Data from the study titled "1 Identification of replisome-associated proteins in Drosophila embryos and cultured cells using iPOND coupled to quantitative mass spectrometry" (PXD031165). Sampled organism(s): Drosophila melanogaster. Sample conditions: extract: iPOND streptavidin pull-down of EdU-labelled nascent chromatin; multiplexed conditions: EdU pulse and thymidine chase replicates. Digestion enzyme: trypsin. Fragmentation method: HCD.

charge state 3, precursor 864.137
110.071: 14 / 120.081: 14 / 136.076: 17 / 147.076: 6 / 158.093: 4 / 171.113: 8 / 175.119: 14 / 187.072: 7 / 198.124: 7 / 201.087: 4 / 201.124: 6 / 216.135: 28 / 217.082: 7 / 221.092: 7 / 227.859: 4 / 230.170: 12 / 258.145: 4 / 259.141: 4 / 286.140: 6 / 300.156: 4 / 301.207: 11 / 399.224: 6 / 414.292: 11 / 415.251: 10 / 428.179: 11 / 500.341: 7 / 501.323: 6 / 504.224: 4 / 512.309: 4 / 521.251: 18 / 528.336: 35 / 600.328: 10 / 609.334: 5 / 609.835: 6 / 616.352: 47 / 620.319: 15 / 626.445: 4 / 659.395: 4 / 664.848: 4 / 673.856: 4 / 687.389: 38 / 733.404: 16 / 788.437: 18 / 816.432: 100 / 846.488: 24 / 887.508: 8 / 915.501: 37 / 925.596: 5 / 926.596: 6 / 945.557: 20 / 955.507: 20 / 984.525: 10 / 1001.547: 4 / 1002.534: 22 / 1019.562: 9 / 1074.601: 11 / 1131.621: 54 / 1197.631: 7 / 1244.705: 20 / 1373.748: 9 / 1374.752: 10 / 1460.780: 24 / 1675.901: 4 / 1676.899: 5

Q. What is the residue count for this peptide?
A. It has 23 residues.

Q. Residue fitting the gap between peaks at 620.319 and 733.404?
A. A residue mass of 113.084, that of leucine or isoleucine (L/I), matches the observed gap of 113.085.

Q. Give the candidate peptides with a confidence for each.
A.
* ALSDAEVSK[+229.1629]SEIGEVLLVGGMTR (firm, 99%)

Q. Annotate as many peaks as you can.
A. y1 175.119 | y5 521.251 | y6 620.319 | y7 733.404 | y8 846.488 | y9 945.557 | y10 1074.601 | y11 1131.621 | y12 1244.705 | y13 1373.748 | y14 1460.780 | b10(2+) 609.334 | b11(2+) 673.856 | y1-NH3 158.093 | y2-NH3 259.141 | y5-NH3 504.224 | b10-H2O(2+) 600.328 | b11-H2O(2+) 664.848 | GEV internal 286.140 | AEV internal 300.156 | IGEV internal 399.224 | whole tag 230.170 | b10(2+) isotope 609.835 | y13 isotope 1374.752

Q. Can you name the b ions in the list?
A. b10 and b11.